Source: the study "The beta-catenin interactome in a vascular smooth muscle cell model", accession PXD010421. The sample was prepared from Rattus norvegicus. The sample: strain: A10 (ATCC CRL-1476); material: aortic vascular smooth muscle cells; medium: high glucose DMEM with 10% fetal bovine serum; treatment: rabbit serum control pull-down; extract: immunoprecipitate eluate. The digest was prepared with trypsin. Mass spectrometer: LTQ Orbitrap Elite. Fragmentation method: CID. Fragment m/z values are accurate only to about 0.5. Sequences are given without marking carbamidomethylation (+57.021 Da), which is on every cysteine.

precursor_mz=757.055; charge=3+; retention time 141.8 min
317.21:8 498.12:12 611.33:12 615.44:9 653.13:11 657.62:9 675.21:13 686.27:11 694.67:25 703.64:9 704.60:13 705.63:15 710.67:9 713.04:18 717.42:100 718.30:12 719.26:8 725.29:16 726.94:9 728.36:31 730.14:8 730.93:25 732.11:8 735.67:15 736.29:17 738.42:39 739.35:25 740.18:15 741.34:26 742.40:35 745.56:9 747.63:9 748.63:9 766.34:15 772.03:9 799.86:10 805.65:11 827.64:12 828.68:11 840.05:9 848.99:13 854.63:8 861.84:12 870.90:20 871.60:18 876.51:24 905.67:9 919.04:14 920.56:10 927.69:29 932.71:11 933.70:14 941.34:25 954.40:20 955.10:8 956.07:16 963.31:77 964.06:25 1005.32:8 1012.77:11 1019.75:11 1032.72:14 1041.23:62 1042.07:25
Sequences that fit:
* STGVALSIAVGLLEGTFPNTGAR plus a calcium ion in place of two protons (+37.947 Da), site not determined: fairly confident, 90%
Precursor neutral mass: 2268.143 Da
Fragment assignments:
615.44 → y6
920.56 → y9
657.62 → y12++
735.67 → y14++
827.64 → y16++
870.90 → y17++
927.69 → y18++
963.31 → y19++
1041.23 → y21++
876.51 → b18++
933.70 → b19++
317.21 → a4
1012.77 → y20++ or b21++